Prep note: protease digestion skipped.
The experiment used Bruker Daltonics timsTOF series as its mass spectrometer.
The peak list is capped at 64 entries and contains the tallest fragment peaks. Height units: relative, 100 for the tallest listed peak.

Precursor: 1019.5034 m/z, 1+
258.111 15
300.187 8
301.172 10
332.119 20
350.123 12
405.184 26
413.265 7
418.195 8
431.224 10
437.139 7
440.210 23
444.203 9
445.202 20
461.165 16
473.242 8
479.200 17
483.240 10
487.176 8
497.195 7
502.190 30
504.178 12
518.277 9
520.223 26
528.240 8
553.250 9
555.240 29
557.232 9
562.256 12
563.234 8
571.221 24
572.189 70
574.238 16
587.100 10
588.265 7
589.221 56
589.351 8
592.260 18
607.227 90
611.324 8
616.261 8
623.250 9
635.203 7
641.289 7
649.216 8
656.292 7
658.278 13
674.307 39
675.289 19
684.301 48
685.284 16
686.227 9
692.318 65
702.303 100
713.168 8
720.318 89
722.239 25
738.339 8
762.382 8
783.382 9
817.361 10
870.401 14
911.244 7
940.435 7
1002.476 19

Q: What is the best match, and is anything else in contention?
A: QEFDSLPAL
Estimated confidence: 95%

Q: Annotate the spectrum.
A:
* 300.187 = y3 +PAL
* 413.265 = y4 +L
* 762.382 = y7 +FDS
* 258.111 = b2 +QE
* 405.184 = b3 +F
* 520.223 = b4 +D
* 607.227 = b5 +S
* 720.318 = b6 +L
* 817.361 = b7 +P
* 502.190 = b4-H2O
* 589.221 = b5-H2O
* 702.303 = b6-H2O
* 870.401 = b8-H2O
* 692.318 = a6
* 1002.476 = prec-NH3

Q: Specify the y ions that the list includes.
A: y3, y4 and y7.

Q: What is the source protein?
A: Adapter molecule crk (CRK, P46108), residues 92 to 100.